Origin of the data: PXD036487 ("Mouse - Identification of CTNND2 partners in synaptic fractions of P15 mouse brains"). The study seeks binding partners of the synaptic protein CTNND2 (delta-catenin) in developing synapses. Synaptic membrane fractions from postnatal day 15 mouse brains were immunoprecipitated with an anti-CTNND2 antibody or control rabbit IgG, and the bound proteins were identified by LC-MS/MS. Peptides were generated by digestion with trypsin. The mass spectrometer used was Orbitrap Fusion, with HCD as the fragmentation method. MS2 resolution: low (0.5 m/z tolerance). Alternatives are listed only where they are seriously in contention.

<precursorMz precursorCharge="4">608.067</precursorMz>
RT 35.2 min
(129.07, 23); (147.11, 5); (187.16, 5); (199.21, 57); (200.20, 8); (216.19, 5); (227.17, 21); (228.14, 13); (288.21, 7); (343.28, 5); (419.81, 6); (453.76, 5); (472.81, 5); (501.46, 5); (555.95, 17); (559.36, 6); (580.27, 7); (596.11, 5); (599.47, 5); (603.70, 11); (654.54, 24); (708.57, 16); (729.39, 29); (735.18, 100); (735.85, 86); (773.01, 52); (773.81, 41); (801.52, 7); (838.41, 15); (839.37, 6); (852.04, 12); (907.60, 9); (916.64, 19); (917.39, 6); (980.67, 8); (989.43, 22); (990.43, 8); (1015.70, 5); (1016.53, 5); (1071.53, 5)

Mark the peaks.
{"y1": 147.11, "y3": 343.28, "y6": 654.54, "y8": 838.41, "y8++": 419.81, "y11++": 555.95, "y13+++": 453.76, "y14++": 708.57, "y14+++": 472.81, "y16++": 801.52, "y17++": 852.04, "y18++": 916.64, "y19++": 980.67, "y21+++": 735.18, "b2": 227.17, "b10": 1071.53, "y1-H2O": 129.07, "y18-H2O++": 907.60, "b5-H2O": 580.27, "a2": 199.21, "y15++ or y22+++": 773.01, "precursor-H2O++++": 603.70, "y8 isotope": 839.37}

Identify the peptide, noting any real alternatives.
- LLGWKETGEGFTGSKPSSHSPVK	confident